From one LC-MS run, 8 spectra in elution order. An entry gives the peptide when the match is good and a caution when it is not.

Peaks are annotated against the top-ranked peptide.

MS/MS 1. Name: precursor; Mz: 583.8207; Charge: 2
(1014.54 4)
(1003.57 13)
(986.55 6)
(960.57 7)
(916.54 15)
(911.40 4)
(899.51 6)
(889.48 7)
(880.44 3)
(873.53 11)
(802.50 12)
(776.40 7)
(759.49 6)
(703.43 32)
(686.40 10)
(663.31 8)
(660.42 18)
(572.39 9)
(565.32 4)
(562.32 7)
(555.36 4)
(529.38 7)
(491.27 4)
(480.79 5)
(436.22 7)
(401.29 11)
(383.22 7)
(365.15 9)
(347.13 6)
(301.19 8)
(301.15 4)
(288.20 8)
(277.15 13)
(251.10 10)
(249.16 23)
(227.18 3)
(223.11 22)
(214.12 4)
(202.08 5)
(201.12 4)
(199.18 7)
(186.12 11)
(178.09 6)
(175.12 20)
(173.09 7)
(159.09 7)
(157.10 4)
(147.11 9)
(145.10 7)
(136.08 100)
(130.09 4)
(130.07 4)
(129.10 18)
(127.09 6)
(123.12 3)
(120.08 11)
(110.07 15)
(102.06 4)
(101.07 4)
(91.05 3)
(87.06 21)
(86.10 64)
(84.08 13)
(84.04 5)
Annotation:
* 175.12 = y1
* 288.20 = y2
* 401.29 = y3
* 572.39 = y4
* 703.43 = y5
* 802.50 = y6
* 916.54 = y7
* 1003.57 = y8
* 251.10 = b2
* 365.15 = b3
* 555.36 = y4-NH3
* 686.40 = y5-NH3
* 899.51 = y7-NH3
* 986.55 = y8-NH3
* 347.13 = b3-H2O
* 223.11 = a2
* 186.12 = internal NV-CO
* 199.18 = internal LL-CO
* 202.08 = internal SN
* 214.12 = internal NV
* 227.18 = internal LL
* 301.15 = internal SNV
* 86.10 = imm(L/I)
* 87.06 = imm(N)
* 136.08 = imm(Y)
Rank 1: YSNVMK(carb)LLR (confidence 90%)
Cleavages seen: 8 of 8

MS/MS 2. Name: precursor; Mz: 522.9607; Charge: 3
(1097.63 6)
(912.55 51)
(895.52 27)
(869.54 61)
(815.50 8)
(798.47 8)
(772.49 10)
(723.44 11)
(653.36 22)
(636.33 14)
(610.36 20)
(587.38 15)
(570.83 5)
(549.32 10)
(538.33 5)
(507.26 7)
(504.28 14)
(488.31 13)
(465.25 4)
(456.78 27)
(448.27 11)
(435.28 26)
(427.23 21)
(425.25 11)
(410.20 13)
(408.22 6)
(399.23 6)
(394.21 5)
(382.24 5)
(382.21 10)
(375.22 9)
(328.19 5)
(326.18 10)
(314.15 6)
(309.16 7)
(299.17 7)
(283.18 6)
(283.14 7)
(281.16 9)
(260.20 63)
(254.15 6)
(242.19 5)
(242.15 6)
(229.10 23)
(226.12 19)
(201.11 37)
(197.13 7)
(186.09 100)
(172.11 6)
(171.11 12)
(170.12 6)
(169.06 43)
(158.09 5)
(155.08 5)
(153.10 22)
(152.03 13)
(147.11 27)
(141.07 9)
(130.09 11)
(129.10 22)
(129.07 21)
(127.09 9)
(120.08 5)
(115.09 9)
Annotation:
* 147.11 = y1
* 260.20 = y2
* 375.22 = y3
* 488.31 = y4
* 587.38 = y5
* 815.50 = y7
* 912.55 = y8
* 456.78 = y8^2
* 570.83 = y10^2
* 186.09 = b2
* 299.17 = b3
* 427.23 = b5
* 129.10 = y1-H2O
* 130.09 = y1-NH3
* 242.19 = y2-H2O
* 798.47 = y7-NH3
* 895.52 = y8-NH3
* 448.27 = y8-NH3^2
* 169.06 = b2-NH3
* 281.16 = b3-H2O
* 410.20 = b5-NH3
* 507.26 = b6-NH3
* 158.09 = a2
* 399.23 = a5
* 127.09 = internal PG-CO
* 129.07 = internal GA
* 155.08 = internal PG
* 171.11 = internal IG
* 201.11 = internal PM-CO
* 226.12 = internal GAP
* 229.10 = internal PM
* 242.15 = internal QI
* 326.18 = internal PGK(carb)
* 328.19 = internal VID
* 425.25 = internal PGK(carb)V
* 538.33 = internal PGK(carb)VI
* 653.36 = internal PGK(carb)VID
Rank 1: GQIGAPMPGK(carb)VIDIK (confidence 90%)
Cleavages seen: 10 of 14

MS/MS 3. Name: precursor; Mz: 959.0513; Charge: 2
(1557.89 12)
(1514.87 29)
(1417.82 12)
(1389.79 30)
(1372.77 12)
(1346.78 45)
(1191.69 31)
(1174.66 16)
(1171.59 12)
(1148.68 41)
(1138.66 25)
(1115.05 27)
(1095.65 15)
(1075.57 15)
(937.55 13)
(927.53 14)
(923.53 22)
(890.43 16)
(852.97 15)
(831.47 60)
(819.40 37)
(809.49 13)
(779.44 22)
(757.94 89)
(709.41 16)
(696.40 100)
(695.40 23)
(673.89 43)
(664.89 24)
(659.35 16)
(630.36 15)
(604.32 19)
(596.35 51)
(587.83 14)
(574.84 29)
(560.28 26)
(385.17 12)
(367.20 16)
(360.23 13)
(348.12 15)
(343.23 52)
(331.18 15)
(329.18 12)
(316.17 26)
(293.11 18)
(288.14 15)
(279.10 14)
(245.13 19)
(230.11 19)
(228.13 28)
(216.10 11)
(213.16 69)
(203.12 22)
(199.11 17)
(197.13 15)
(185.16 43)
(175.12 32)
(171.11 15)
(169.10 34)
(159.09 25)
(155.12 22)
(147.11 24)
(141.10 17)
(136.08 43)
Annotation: nothing assigned
Rank 1: no confident match

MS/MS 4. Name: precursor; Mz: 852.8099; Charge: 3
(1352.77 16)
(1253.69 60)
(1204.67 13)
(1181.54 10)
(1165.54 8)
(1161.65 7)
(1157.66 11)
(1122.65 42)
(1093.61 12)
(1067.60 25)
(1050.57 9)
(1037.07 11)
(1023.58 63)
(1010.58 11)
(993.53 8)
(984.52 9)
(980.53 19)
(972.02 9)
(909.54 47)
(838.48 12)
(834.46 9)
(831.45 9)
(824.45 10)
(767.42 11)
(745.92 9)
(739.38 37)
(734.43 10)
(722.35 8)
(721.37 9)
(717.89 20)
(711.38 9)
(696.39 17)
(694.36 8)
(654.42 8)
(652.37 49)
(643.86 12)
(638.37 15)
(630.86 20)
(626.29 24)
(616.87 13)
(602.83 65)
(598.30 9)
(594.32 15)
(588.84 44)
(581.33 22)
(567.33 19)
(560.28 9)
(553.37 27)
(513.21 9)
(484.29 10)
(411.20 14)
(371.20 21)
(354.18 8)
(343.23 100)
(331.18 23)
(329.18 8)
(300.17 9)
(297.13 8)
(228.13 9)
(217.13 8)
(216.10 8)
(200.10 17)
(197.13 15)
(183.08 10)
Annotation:
* 343.23 = y3
* 553.37 = y5
* 654.42 = y6
* 909.54 = y9
* 1023.58 = y10
* 1122.65 = y11
* 1253.69 = y12
* 1352.77 = y13
* 980.53 = y18^2
* 1037.07 = y19^2
* 1093.61 = y20^2
* 200.10 = b2
* 371.20 = b3
* 484.29 = b4
* 734.43 = b6
* 1010.58 = b8
* 1067.60 = b9
* 1204.67 = b10
* 602.83 = b10^2
* 652.37 = b11^2
* 717.89 = b12^2
* 767.42 = b13^2
* 824.45 = b14^2
* 972.02 = y18-NH3^2
* 183.08 = b2-NH3
* 354.18 = b3-NH3
* 1050.57 = b9-NH3
* 594.32 = b10-NH3^2
* 643.86 = b11-NH3^2
* 993.53 = b18-H2O^2
* 197.13 = internal PV
Rank 1: AQK(carb)LLHYLGHVMVNGPTTPIPVK (confidence 90%)
Cleavages seen: 15 of 22

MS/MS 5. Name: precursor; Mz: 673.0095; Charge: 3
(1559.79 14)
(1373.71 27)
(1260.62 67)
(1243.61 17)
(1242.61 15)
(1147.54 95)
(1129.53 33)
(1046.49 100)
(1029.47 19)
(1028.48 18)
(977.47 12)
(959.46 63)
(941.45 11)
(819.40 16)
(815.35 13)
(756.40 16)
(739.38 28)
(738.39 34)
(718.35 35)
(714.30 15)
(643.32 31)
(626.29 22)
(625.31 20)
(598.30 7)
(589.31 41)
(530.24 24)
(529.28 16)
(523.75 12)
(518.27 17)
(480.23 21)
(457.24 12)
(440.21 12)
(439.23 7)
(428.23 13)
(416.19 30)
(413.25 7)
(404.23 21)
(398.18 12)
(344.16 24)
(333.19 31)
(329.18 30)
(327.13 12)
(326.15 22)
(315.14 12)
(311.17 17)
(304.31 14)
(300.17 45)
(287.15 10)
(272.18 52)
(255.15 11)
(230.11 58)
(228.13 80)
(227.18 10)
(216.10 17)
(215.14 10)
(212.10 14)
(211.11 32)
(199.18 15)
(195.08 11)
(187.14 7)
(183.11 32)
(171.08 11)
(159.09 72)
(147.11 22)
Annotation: nothing assigned
Rank 1: no confident match

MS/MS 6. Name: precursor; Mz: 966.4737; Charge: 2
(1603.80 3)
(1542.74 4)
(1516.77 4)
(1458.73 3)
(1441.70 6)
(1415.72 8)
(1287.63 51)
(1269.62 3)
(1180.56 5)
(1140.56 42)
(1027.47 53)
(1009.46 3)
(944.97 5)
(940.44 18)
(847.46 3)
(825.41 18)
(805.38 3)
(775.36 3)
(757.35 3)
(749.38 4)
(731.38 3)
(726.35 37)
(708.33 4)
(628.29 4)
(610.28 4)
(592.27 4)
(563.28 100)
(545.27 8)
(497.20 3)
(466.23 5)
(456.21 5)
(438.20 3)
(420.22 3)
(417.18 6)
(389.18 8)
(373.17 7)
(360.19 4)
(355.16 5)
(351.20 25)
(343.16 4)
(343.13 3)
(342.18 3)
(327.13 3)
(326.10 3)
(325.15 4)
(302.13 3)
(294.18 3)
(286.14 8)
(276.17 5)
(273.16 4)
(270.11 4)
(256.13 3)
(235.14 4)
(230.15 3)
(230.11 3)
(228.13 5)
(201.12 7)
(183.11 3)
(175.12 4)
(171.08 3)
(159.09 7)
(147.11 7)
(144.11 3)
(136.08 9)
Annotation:
* 147.11 = y1
* 294.18 = y2
* 351.20 = y3
* 466.23 = y4
* 563.28 = y5
* 726.35 = y6
* 825.41 = y7
* 940.44 = y8
* 1027.47 = y9
* 1140.56 = y10
* 1287.63 = y11
* 1458.73 = y12
* 286.14 = b3
* 373.17 = b4
* 545.27 = y5-H2O
* 708.33 = y6-H2O
* 1009.46 = y9-H2O
* 1269.62 = y11-H2O
* 1441.70 = y12-NH3
* 1542.74 = y13-NH3
* 355.16 = b4-H2O
* 456.21 = b5-H2O
* 628.29 = b6-NH3
* 775.36 = b7-NH3
* 183.11 = internal IS-H2O
* 201.12 = internal IS
* 270.11 = internal PDG
* 273.16 = internal TK(carb)
* 302.13 = internal SDV
* 342.18 = internal STK(carb)-H2O
* 360.19 = internal STK(carb)
* 417.18 = internal PDGF
* 420.22 = internal TK(carb)F
* 136.08 = imm(Y)
Rank 1: GDISTK(carb)FLSDVYPDGFK (confidence 90%)
Cleavages seen: 14 of 16

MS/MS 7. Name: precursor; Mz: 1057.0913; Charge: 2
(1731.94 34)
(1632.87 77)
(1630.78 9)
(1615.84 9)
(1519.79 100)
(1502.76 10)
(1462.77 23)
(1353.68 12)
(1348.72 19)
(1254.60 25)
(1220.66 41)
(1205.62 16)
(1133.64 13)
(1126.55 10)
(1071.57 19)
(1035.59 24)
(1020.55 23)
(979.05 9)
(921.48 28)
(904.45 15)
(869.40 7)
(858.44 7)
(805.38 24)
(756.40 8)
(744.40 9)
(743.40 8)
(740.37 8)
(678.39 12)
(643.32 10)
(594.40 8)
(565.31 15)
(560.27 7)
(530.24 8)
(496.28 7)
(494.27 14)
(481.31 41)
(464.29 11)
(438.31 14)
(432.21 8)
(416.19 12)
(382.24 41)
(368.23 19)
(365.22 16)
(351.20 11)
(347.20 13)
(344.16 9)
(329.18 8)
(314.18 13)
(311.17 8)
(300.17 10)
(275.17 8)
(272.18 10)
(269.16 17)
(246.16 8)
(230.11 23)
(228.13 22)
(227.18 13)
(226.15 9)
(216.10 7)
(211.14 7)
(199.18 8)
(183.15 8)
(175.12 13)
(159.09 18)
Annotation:
* 175.12 = y1
* 246.16 = y2
* 347.20 = y3
* 494.27 = y4
* 565.31 = y5
* 678.39 = y6
* 921.48 = y8
* 1020.55 = y9
* 1133.64 = y10
* 1220.66 = y11
* 1348.72 = y12
* 1462.77 = y13
* 1519.79 = y14
* 1632.87 = y15
* 1731.94 = y16
* 211.14 = b2
* 382.24 = b3
* 481.31 = b4
* 594.40 = b5
* 904.45 = y8-NH3
* 1502.76 = y14-NH3
* 1615.84 = y15-NH3
* 365.22 = b3-NH3
* 464.29 = b4-NH3
* 183.15 = a2
* 216.10 = internal QS
* 269.16 = internal PK(carb)
* 311.17 = internal QSL-H2O
* 329.18 = internal QSL
* 368.23 = internal PK(carb)V
Rank 1: LPK(carb)VIGNQSLVNELAFTAR (confidence 80%) or (carb)-LPKVIGNQSLVNELAFTAR (confidence 10%)
Too few site-determining ions to place the modification firmly.

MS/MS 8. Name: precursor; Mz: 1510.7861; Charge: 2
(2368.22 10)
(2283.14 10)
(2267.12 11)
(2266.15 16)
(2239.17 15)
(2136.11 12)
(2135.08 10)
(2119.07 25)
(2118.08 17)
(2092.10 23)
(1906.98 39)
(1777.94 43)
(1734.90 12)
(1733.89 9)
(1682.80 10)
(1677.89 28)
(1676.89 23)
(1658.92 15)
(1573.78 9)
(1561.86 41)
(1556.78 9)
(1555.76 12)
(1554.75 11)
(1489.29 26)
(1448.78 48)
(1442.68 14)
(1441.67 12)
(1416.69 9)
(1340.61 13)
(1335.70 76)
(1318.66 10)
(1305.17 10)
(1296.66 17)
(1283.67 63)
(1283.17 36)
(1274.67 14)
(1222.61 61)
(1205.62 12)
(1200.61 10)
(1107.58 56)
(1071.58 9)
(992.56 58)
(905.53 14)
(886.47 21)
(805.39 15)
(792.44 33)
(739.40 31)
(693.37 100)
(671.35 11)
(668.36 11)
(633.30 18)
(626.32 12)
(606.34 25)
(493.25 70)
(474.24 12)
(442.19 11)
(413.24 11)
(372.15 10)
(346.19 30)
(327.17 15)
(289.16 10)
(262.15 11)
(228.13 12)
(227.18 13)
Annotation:
* 289.16 = y2
* 346.19 = y3
* 493.25 = y4
* 606.34 = y5
* 693.37 = y6
* 792.44 = y7
* 905.53 = y8
* 992.56 = y9
* 1107.58 = y10
* 1222.61 = y11
* 1335.70 = y12
* 1448.78 = y13
* 1561.86 = y14
* 1676.89 = y15
* 1777.94 = y16
* 1906.98 = y17
* 1205.62 = y22^2
* 227.18 = b2
* 413.24 = b4
* 668.36 = b7
* 739.40 = b8
* 886.47 = b9
* 1318.66 = y12-NH3
* 2118.08 = y19-NH3
* 1442.68 = b14-NH3
* 1555.76 = b15-NH3
* 327.17 = internal PTGA
* 474.24 = internal PTGAF
* 1677.89 = y15 M+1
* 2119.07 = y19-NH3 M+1
Rank 1: LLADPTGAFGK(carb)ETDLLLDDSLVSIFGNR (confidence 90%)
Cleavages seen: 22 of 27

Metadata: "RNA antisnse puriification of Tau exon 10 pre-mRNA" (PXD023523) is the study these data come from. Sample species: Homo sapiens. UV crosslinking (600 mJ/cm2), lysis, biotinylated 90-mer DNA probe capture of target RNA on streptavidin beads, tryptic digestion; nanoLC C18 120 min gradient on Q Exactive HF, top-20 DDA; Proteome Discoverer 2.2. Conditions of this sample: strain: SH-SY5Y; material: cells; genotype: stably expressing Tau minigene; treatment: Tau minigene pre-mRNA probe pull-down; extract: RNA antisense purification after UV crosslinking. Proteolytic enzyme: trypsin. Instrument: Q Exactive HF (fragmentation by HCD).